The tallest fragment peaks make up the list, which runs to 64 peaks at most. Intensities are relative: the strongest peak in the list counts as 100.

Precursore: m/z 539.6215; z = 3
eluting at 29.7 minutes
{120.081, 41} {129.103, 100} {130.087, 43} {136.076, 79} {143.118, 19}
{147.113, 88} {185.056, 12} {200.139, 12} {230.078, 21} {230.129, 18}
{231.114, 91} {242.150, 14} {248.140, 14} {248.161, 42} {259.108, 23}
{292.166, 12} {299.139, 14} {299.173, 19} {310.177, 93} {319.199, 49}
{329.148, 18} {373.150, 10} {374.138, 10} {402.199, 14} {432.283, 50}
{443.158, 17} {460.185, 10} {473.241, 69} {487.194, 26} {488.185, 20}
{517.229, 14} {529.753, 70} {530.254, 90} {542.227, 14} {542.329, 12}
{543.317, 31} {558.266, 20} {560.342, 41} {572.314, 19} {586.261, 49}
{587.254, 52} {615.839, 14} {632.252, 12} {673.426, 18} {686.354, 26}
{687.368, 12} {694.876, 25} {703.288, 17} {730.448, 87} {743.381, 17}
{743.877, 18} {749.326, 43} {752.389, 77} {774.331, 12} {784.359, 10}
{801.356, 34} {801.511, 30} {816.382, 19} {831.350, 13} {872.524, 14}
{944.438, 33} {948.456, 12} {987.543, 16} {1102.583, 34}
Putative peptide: IN[+0.9840]SAKDDAAGLQIATK
Posterior probability: 99%
Calculated mass: 1615.8417 Da | Matched intensity: 43% | Bond coverage: 14 of 15 | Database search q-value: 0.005 | Protein match: Flagellin (fliC, Q884Y7) | Protein positions: 38-53
Peak identities:
m/z 129.103: y1-H2O
m/z 130.087: y1-NH3
m/z 147.113: y1
m/z 242.150: AGL internal
m/z 248.161: y2
m/z 299.173: GLQ internal
m/z 319.199: y3
m/z 402.199: N[+0.9840]SAK internal
m/z 432.283: y4
m/z 542.329: y5-H2O
m/z 543.317: y5-NH3
m/z 560.342: y5
m/z 615.839: y12(2+)
m/z 673.426: y6
m/z 694.876: y14(2+)
m/z 730.448: y7
m/z 743.381: y15-H2O(2+)
m/z 743.877: y15-NH3(2+)
m/z 752.389: y15(2+)
m/z 816.382: b8
m/z 872.524: y9
m/z 944.438: b10
m/z 987.543: y10
m/z 1102.583: y11

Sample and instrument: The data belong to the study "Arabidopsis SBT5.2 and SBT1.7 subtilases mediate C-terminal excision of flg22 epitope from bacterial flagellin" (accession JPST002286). Recorded for this sample: organism: Arabidopsis thaliana; strain: Columbia; material: submerged culture medium; genotype: wild type; medium: B5 liquid medium with 1% sucrose; extract: Lys-C/trypsin digest. Proteins were cut into peptides with trypsin. The instrument in this experiment was Q Exactive; ions were fragmented by HCD.